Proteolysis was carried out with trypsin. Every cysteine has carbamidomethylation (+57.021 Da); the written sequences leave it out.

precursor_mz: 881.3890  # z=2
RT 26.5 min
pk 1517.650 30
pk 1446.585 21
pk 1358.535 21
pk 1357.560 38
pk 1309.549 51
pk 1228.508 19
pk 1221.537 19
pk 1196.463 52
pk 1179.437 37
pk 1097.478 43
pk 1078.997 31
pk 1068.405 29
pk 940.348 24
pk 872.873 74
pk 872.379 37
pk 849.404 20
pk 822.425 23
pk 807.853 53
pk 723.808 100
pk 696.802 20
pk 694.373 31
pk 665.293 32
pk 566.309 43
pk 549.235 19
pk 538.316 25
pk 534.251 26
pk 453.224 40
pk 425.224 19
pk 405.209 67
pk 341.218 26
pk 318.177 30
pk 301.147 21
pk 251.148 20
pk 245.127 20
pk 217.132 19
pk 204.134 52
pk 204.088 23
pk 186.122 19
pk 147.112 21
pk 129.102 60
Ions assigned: y1 = 147.112, y2 = 204.134, y3 = 318.177, y4 = 405.209, y5 = 534.251, y6 = 665.293, y8 = 940.348, y9 = 1068.405, y10 = 1196.463, y11 = 1309.549, y12²⁺ = 723.808, y13 = 1517.650, y14²⁺ = 807.853, b2 = 245.127, b4 = 453.224, b5 = 566.309, b6 = 694.373, b7 = 822.425, b9 = 1097.478, b10 = 1228.508, b11 = 1357.560, y1-H2O = 129.102, y2-H2O = 186.122, y3-NH3 = 301.147, y10-NH3 = 1179.437, a2 = 217.132, a5 = 538.316, parent-H2O²⁺ = 872.379, parent-NH3²⁺ = 872.873, internal HL = 251.148
Sequences that fit:
* FPAHLQQCDMESNGK (99%)
Calculated monoisotopic mass: 1760.7610 Da
Precursor error: +1.4 ppm
Explained intensity: 84%
Bond coverage: 13 of 14
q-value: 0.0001
Observed mass: 1760.763 Da